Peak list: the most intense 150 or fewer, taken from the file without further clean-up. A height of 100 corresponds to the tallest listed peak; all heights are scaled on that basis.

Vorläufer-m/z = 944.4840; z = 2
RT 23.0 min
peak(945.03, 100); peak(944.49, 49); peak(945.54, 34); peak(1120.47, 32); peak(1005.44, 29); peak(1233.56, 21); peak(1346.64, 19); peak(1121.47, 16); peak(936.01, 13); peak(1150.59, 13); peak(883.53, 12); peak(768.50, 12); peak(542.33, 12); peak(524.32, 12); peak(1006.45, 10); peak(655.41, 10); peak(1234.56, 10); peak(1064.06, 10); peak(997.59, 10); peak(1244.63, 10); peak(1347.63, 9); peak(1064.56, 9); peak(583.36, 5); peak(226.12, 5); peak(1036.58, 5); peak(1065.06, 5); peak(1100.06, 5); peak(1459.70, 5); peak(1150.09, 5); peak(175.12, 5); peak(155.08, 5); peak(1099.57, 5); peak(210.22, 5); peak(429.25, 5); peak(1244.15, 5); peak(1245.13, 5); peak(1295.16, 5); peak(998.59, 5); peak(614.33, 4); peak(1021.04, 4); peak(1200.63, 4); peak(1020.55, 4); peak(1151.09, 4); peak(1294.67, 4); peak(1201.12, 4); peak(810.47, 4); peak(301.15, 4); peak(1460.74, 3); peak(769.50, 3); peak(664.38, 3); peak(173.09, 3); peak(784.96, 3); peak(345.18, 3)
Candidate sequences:
#1 KGDKILLN[+0.9840]AC[+57.0215]C[+57.0215]PGWVR, probability 99%
Elemental formula: C82H134N24O23S2; Cleavages seen: 8 of 15; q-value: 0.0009; Observed mass: 1886.953 Da; Residues the ladder does not order: K1-D3, A9-C11, P12-V15
Assigned peaks: prec++ 944.49, y9 1120.47, y8 1005.44, y10 1233.56, y11 1346.64, y9 iso1 1121.47, b8 883.53, b7 768.50, b5 542.33, b5-H2O 524.32, y8 iso1 1006.45, b6 655.41, y10 iso1 1234.56, y12 1459.70, y1 175.12, internal PG 155.08, b4 429.25, y5 614.33, b3 301.15, b7 iso1 769.50

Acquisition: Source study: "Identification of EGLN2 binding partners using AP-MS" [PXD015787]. Species sampled: Homo sapiens. Sample details: material: cell lysate GST pull-down; extract: GST affinity purification, tryptic peptides. Cleavage enzyme: trypsin. Fragmentation by HCD; spectra measured on Q Exactive.